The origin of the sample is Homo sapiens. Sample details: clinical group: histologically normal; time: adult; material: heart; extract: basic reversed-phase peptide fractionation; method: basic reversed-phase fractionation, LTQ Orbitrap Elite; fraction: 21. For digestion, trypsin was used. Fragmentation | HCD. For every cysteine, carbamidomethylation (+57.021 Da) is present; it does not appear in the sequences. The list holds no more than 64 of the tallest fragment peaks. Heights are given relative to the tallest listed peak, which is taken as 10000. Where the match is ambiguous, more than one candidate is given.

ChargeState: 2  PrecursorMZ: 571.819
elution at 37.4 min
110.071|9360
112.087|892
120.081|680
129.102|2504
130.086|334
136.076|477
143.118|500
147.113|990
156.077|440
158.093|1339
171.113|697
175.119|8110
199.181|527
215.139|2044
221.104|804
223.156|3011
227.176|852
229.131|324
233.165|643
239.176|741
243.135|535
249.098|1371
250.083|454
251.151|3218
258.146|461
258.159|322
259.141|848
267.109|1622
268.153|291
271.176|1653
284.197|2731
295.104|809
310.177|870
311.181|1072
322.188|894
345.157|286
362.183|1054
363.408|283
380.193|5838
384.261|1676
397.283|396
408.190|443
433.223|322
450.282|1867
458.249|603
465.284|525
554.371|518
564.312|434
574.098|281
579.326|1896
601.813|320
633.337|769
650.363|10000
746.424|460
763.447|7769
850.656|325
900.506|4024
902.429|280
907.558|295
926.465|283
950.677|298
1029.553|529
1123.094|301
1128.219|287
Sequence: LEHLAEKFR - 70% / LQ[Deamidated]HLAEKFR - 20%
Precursor neutral mass: 1141.623 Da
Peak identities (first sequence): 110.071 H immonium, 112.087 R-NH3 immonium, 120.081 F immonium, 158.093 y(1)-NH3, 175.119 y(1), 215.139 a(2), 223.156 HL-CO internal, 243.135 b(2), 249.098 EH-H2O internal, 251.151 HL internal, 258.146 EK internal, 267.109 EH internal, 322.188 y(2), 362.183 b(3)-H2O, 380.193 b(3), 450.282 y(3), 564.312 b(5), 579.326 y(4), 633.337 y(5)-NH3, 650.363 y(5), 746.424 y(6)-NH3, 763.447 y(6), 900.506 y(7), 1029.553 y(8)